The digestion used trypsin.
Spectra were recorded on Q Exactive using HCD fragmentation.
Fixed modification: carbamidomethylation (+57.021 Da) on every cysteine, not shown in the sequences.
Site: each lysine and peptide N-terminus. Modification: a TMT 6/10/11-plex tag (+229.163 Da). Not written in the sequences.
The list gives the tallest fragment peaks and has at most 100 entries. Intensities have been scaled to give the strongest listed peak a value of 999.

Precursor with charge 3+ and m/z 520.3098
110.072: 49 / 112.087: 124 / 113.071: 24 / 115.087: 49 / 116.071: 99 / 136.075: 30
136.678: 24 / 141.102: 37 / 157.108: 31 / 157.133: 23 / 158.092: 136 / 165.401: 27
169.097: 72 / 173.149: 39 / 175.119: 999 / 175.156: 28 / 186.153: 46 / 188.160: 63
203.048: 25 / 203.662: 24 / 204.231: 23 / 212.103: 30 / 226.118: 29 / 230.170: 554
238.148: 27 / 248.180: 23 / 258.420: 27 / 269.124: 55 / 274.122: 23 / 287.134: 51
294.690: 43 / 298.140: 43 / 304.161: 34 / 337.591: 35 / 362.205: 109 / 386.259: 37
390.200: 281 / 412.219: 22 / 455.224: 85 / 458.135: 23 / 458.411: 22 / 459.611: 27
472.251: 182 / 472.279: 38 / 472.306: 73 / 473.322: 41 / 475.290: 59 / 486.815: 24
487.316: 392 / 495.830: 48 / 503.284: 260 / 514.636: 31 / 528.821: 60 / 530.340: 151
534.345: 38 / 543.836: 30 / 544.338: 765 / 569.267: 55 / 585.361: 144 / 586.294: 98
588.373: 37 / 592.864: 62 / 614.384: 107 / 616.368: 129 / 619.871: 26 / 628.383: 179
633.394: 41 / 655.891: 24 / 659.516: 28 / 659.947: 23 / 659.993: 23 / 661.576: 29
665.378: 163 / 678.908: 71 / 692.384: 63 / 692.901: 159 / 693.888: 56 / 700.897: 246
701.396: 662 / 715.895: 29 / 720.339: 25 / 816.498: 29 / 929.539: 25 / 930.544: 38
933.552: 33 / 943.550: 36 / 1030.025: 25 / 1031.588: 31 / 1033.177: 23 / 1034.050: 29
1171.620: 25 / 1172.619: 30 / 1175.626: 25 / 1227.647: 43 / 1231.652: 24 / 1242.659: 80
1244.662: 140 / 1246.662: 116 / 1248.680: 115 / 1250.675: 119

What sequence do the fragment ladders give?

Since the precursor at m/z 520.3098 has charge 3+, its neutral mass is 1557.908 Da.

Here is the y series, read from the C-terminus and starting from water plus a proton (19.018):
y1 175.119: +156.101 = R
y2 304.161: +129.042 = E
y4 472.251: +168.090 = tentatively A + P, order unknown
y5 586.294: +114.043 = N
y6 943.550: +357.256 = K(+229.16)
MH+ exceeds the last y ion by 615.36, corresponding to a gap, left open

With a proton (1.007) as the starting point, the b ladder from the N-terminus reads:
b1 390.200: +389.193 = C(+57.02) with the terminal +229.16
b2 503.284: +113.084 = L/I
b3 616.368: +113.084 = L/I

That gives CLLKN[168.090 Da]ER; these steps do not settle the rest. Read L as L or I.

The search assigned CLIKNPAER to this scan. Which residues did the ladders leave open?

168.090 Da is PA, whose residues add up to 168.090.
The whole peptide comes to 1557.907 Da, against 1557.908 measured.

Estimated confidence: 99%
Ion assignments: y1+ (175.119), b5++ (544.338), tag ion (230.170), b4++ (487.316), b1+ (390.200), b2+ (503.284), y4+ (472.251), b7++ (628.383), b8++ (692.901), y8++ (585.361), y1-NH3+ (158.092), b3+ (616.368), immonium R-NH3 (112.087), a1+ (362.205), y5+ (586.294), y4-NH3+ (455.224), int. KN (472.306), int. PA (169.097), b6++ (592.864), y7++ (528.821), a2+ (475.290), y5-NH3+ (569.267), y2-NH3+ (287.134), int. PAE (298.140), y6++ (472.279), a3+ (588.373), int. PA-CO (141.102), y6+ (943.550), y2+ (304.161), parent-NH3+++ (514.636), y1-H2O+ (157.108), int. NP (212.103), b7-NH3++ (619.871)